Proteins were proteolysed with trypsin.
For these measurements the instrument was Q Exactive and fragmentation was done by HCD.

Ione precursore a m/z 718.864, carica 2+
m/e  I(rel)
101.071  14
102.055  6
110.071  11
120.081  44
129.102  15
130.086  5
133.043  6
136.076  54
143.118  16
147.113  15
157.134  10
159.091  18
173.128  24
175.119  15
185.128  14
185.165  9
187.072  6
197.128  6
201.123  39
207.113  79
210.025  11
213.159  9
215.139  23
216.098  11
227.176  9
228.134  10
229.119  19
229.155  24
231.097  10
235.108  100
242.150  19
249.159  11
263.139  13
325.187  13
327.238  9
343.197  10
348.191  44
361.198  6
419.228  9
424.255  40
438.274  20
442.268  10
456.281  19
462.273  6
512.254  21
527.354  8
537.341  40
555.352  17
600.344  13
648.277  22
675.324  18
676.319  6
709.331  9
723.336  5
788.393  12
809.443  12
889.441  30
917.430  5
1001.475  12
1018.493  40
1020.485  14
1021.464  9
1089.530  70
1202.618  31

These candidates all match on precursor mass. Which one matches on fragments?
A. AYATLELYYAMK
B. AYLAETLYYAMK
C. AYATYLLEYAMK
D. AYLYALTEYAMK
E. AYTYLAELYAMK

B. The counts of b and y ions that match are 7 for A, 11 for B, 4 for C, 6 for D and 4 for E.

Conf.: 0.99
What each peak is:
102.055  imm(E)
129.102  y1-H2O
130.086  y1-NH3
136.076  imm(Y)
147.113  y1
157.134  LA-CO internal
185.128  LA internal
197.128  TL-H2O internal
207.113  a2
215.139  TL internal
231.097  ET internal
235.108  b2
348.191  b3
419.228  b4
512.254  y4
675.324  y5
788.393  y6
889.441  y7
1001.475  y8-NH3
1018.493  y8
1089.530  y9
1202.618  y10